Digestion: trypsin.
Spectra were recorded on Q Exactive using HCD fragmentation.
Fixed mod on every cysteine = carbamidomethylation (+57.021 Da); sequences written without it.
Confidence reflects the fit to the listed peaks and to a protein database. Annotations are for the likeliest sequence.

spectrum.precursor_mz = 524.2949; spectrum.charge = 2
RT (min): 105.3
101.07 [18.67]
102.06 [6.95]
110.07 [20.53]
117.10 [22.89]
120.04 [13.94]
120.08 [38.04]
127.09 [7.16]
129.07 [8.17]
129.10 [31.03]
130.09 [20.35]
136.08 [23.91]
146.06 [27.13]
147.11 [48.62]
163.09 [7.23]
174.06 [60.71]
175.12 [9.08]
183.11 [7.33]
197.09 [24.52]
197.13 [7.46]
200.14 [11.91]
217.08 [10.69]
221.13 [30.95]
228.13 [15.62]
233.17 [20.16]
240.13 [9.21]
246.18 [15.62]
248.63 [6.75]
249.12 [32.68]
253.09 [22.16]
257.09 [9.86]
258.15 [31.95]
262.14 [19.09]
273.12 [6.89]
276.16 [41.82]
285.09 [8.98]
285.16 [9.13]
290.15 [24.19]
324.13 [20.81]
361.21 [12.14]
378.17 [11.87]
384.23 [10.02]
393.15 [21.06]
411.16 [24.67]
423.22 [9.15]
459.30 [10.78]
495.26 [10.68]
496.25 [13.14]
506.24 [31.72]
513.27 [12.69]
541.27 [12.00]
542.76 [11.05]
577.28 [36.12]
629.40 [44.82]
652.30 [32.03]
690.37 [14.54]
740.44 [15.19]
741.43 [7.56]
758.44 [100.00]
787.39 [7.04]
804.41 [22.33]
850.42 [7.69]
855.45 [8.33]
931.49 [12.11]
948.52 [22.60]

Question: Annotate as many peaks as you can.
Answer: imm(E) (102.06); y1-H2O (129.10); y1-NH3 (130.09); y1 (147.11); y2 (246.18); int GLN (285.16); b2 (290.15); int GLNV (384.23); y4 (459.30); y6 (629.40); y7-H2O (740.44); y7 (758.44); y8-NH3 (931.49); y8 (948.52)

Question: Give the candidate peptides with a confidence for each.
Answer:
#1 VW[+3.9949]EGLNVVK (90%)